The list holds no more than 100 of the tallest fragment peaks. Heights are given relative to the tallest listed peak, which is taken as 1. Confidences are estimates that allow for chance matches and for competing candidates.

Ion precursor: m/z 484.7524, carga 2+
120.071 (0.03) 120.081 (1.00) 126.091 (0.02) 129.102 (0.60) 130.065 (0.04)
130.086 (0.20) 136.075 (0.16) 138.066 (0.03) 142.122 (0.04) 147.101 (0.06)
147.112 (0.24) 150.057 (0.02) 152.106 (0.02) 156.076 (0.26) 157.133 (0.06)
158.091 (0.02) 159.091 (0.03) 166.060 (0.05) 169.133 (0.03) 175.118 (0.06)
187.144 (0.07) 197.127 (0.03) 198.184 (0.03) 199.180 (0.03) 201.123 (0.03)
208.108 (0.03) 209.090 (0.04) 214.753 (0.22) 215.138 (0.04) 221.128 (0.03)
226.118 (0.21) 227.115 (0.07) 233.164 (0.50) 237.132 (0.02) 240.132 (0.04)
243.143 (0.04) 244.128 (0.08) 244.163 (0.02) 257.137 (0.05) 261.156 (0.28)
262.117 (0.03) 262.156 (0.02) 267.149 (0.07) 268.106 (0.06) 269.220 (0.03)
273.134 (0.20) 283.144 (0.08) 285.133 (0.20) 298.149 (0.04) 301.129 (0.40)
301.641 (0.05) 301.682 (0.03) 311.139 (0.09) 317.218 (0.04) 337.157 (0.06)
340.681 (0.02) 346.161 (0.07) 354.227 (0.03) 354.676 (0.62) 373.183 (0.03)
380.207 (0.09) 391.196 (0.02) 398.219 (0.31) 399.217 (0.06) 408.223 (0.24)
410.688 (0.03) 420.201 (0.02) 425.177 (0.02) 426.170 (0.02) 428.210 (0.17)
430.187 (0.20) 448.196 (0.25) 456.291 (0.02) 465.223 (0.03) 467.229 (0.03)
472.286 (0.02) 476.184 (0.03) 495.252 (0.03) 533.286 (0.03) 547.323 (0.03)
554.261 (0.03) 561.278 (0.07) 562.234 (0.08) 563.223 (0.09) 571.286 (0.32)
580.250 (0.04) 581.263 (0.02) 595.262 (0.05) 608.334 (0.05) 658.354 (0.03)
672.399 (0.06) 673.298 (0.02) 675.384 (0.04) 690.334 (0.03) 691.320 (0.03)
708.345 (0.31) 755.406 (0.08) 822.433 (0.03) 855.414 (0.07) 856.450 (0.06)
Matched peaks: immonium F 120.081, y1-18 129.102, y1-17 130.086, immonium Y 136.075, y1 147.112, a2 233.164, y2-18 243.143, y2-17 244.128, FH-28 internal 257.137, b2 261.156, FN internal 262.117, HY-28 internal 273.134, YF-28 internal 283.144, FH internal 285.133, HY internal 301.129, YF internal 311.139, y5-17^2 346.161, b5^2 354.676, b3-18 380.207, y3-17 391.196, b3 398.219, y3 408.223, YFN internal 425.177, y6^2 428.210, FHY internal 448.196, a4 533.286, y4-17 554.261, b4 561.278, HYFN internal 562.234, y4 571.286, FHYF internal 595.262, b5-18 690.334, y5-17 691.320, b5 708.345, y6 855.414
Candidate: LFHYFNK [very high, 99%]
Modified residues: none
Formula: C49H65N11O10
Mass error: -1.4 ppm
Explained intensity: 69%
Cleavages seen: 6 of 6
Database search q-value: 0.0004
Protein match: Probasin (Pbsn, O08976)
Protein's organism: Mus musculus
Precursor neutral mass: 967.490 Da
Specificity: one end was not made by the enzyme
Residues whose order the peaks leave open: none

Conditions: The sample analysed here came from Mus musculus. sEVs isolated by ultracentrifugation with an iodixanol cushion; urea lysis, reduction and alkylation, acetone precipitation, trypsin digestion, C18 desalting; label-free LC-MS/MS on a Q Exactive HF. Conditions of this sample: material: prostate tissue small extracellular vesicles; extract: ultracentrifugation with iodixanol density cushion. Digestion enzyme: trypsin. For these measurements the instrument was Q Exactive HF and fragmentation was done by HCD.